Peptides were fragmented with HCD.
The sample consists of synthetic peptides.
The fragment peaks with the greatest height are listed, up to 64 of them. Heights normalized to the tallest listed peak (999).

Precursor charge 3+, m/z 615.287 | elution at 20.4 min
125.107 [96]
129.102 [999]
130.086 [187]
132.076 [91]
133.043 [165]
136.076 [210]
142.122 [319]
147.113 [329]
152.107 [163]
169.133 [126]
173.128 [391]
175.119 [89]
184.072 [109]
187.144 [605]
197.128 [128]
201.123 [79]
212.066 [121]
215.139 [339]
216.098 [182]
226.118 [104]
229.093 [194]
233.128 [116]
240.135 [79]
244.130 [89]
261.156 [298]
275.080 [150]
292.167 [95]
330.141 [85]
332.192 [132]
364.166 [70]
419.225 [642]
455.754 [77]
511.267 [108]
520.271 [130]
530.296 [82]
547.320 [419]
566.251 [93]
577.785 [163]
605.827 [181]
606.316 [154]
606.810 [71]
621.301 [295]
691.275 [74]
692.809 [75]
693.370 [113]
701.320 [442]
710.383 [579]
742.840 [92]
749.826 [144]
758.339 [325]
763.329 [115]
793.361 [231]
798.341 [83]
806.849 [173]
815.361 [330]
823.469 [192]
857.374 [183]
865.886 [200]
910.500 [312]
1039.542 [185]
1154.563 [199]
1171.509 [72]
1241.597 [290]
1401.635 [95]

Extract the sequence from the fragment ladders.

Precursor at m/z 615.287 and 3+, hence neutral mass 1842.839 Da.

The y series goes from the C-terminus, and its starting value is water plus a proton (19.018):
y1 147.113: +128.095 = K
y2 261.156: +114.043 = N
y3 332.192: +71.036 = A
y4 419.225: +87.033 = S
y5 547.320: +128.095 = K
y6 710.383: +163.063 = Y
y7 823.469: +113.086 = L/I
y8 910.500: +87.031 = S
y9 1039.542: +129.042 = E
y10 1154.563: +115.021 = D
y11 1241.597: +87.034 = S
y12 1401.635: +160.038 = C(+57.02)
Going from the last y ion to the whole peptide (MH+): 442.21 = a gap, not read here

Putting the steps together: [442.21]C[+57.0215]SDESLYKSANK. This is not a full sequence. Any L could be I.

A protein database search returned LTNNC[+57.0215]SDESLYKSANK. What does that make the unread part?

LTNN weighs 442.218, for the gap of 442.21.
Calculated mass 1842.842 Da; observed 1842.839 Da.

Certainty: 0.99
Marked peaks: y(1) (147.11), y(2) (261.16), y(3) (332.19), y(4) (419.23), y(5) (547.32), y(6) (710.38), y(7) (823.47), y(8) (910.50), y(8)++ (455.75), y(9) (1039.54), y(9)++ (520.27), y(10) (1154.56), y(10)++ (577.79), y(11) (1241.60), y(11)++ (621.30), y(12) (1401.64), y(12)++ (701.32), y(13)++ (758.34), y(14)++ (815.36), y(15)++ (865.89), b(2) (215.14), y(1)-H2O (129.10), y(1)-NH3 (130.09), y(2)-NH3 (244.13), y(5)-NH3 (530.30), y(9)-H2O++ (511.27), y(12)-NH3++ (692.81), y(13)-NH3++ (749.83), y(14)-NH3++ (806.85), y(15)-NH3++ (857.37), b(2)-H2O (197.13), a(2) (187.14), internal-SL-CO (173.13), internal-SL (201.12), internal-TN (216.10), internal-NN (229.09), internal-NC[+57.0215] (275.08), internal-YK (292.17), internal-TNN (330.14), immonium C(cam) (133.04), immonium Y (136.08)